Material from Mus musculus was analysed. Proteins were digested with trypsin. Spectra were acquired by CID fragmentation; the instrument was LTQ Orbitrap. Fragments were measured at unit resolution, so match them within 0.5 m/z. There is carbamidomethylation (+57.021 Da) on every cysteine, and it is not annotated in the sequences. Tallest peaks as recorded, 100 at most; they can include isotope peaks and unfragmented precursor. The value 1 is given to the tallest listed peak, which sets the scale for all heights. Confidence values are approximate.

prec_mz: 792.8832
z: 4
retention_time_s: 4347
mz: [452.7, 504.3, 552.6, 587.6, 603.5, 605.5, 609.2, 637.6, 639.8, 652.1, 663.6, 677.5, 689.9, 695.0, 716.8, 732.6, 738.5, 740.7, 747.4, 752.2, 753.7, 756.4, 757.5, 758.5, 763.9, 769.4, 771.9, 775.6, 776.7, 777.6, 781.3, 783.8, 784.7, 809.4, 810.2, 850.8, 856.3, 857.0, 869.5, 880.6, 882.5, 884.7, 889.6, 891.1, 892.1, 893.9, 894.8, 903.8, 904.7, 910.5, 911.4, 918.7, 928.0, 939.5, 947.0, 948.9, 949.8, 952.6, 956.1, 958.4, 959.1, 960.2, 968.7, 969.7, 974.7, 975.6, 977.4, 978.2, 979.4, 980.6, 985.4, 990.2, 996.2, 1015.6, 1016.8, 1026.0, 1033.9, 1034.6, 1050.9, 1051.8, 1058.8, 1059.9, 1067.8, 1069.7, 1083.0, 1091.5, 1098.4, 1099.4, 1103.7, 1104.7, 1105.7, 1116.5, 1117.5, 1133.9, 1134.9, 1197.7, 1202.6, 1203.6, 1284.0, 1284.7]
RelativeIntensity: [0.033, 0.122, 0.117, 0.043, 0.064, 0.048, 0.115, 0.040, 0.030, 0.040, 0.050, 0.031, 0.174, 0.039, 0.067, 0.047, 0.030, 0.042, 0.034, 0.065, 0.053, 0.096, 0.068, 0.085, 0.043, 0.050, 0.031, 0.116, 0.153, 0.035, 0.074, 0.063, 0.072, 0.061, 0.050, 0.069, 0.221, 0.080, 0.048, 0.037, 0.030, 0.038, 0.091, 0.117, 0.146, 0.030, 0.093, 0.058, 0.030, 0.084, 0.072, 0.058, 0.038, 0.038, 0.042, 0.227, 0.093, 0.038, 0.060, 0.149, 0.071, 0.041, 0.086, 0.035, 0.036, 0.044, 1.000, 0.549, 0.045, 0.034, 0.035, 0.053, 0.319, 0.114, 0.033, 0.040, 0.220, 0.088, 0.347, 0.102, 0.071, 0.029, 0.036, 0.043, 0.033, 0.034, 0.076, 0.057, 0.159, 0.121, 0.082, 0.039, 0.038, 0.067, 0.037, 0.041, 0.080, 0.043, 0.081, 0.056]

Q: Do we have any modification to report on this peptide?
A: Nope.

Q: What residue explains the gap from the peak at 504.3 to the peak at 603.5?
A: Peak-to-peak difference 99.2; matches valine (V), residue mass 99.1.

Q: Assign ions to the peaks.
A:
504.3	y4
552.6	b11++
603.5	y5
605.5	b6
756.4	y20+++
775.6	b8
776.7	b15++
880.6	y7
891.1	y15++
903.8	b9
904.7	b9 iso1
974.7	b10
977.4	y17++
1033.9	y18++
1103.7	b11
1104.7	b11 iso1
1284.0	b24++

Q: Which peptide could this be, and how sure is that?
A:
1) ALLGSYAVQAELGDYDAEEHVGNYVSELR [0.99]